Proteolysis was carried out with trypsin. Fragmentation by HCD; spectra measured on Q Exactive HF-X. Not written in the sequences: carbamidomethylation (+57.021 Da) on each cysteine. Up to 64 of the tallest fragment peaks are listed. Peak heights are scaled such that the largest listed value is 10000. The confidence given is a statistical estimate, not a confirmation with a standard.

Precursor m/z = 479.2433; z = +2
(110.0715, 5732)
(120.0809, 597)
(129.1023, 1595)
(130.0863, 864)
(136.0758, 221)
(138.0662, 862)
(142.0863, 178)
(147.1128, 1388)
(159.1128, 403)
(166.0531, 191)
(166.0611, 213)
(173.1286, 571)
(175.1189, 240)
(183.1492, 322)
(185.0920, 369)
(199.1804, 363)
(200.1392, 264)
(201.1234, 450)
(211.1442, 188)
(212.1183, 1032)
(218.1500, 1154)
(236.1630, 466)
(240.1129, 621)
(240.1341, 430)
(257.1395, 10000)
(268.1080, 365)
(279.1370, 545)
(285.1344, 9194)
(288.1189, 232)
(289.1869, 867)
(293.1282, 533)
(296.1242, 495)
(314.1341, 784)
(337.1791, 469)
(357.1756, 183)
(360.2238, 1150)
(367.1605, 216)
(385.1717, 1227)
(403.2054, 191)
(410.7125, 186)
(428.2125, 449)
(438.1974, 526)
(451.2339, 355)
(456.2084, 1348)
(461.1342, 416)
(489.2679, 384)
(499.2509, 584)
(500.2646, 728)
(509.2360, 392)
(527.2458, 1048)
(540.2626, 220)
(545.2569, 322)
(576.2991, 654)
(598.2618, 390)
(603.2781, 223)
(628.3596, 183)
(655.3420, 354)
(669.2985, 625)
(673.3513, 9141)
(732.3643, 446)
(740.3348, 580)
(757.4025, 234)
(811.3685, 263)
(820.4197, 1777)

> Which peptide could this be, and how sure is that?
HFPSEAAAK
Assignment confidence: confident, 99%

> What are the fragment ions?
  110.0715 imm(H)
  120.0809 imm(F)
  129.1023 y1-18
  130.0863 y1-17
  147.1128 y1
  185.0920 internal PS
  200.1392 y2-18
  201.1234 y2-17
  218.1500 y2
  257.1395 a2
  285.1344 b2
  288.1189 internal SEA
  289.1869 y3
  296.1242 internal PSE-18
  314.1341 internal PSE
  337.1791 y7^2+
  360.2238 y4
  385.1717 internal PSEA
  410.7125 y8^2+
  456.2084 internal PSEAA
  489.2679 y5
  527.2458 internal PSEAAA
  576.2991 y6
  598.2618 b5
  655.3420 y7-18
  669.2985 b6
  673.3513 y7
  740.3348 b7
  811.3685 b8
  820.4197 y8

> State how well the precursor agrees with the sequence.
The error is +0.5 ppm, given a calculated m/z of 479.2431.

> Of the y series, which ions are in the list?
y1, y2, y3, y4, y5, y6, y7 and y8.

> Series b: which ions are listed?
b2, b5, b6, b7 and b8.